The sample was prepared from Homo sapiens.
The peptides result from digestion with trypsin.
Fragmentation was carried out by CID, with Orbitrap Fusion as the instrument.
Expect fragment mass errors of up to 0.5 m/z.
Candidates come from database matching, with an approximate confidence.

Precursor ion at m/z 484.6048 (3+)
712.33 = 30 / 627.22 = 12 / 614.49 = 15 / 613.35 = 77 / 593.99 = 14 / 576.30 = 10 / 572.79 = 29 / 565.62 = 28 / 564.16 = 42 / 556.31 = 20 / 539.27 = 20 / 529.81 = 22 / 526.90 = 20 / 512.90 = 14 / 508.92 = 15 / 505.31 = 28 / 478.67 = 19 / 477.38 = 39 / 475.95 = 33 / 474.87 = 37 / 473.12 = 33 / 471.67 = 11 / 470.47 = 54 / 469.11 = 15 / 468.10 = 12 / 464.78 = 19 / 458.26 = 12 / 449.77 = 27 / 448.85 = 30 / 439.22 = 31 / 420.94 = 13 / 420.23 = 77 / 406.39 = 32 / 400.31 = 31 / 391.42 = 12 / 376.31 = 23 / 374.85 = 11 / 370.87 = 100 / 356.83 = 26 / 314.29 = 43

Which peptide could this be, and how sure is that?
[TMT6plex]-MHELVGGVPQR
Confidence: firm, 99%

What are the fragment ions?
| m/z | ion |
|---|---|
| 370.87 | b4^2 |
| 613.35 | y6 |
| 420.23 | b5^2 |
| 314.29 | b3^2 |
| 477.38 | b7^2 |
| 400.31 | y3 |
| 448.85 | b6^2 |
| 712.33 | y7 |
| 356.83 | y7^2 |
| 526.90 | b8^2 |
| 556.31 | y5 |
| 478.67 | prec-18^3 |
| 614.49 | y6 isotope |
| 627.22 | b3 |

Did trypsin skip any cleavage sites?
No site was missed.